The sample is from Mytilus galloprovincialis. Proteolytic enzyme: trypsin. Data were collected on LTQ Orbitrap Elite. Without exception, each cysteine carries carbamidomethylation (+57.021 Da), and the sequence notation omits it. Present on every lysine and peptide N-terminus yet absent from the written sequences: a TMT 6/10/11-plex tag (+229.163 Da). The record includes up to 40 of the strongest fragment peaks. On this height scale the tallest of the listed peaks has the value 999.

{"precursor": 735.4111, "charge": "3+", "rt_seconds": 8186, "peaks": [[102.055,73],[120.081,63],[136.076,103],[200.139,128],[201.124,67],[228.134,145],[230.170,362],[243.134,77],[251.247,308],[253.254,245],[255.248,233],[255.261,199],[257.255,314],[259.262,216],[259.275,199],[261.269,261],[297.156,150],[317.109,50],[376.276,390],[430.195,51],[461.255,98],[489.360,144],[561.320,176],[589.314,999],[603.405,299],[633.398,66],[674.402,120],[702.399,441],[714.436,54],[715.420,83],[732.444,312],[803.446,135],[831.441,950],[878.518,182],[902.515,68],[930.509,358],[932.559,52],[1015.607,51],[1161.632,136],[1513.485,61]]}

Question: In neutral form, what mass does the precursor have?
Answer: First m/z − 1.00728, then × 3: 2203.211 Da.

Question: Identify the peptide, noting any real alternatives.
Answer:
  SSGQIEVIGGDSLENLK	almost certain

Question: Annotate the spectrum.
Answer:
Imm-E 102.055
internal NL-CO 200.139
internal SL 201.124
internal NL 228.134
intact tag 230.170
internal IE 243.134
internal GGDS 317.109
y1 376.276
b3 461.255
y2 489.360
a4 561.320
b4 589.314
y3 603.405
a5 674.402
b5 702.399
y4-H2O 714.436
y4-NH3 715.420
y4 732.444
a6 803.446
b6 831.441
a7 902.515
b7 930.509
y6 932.559
y9 1161.632

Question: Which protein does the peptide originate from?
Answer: Hypoxanthine phosphoribosyltransferase (MGAL_10B042839, A0A8B6GN96), residues 153 to 169.

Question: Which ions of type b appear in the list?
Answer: b3, b4, b5, b6 and b7.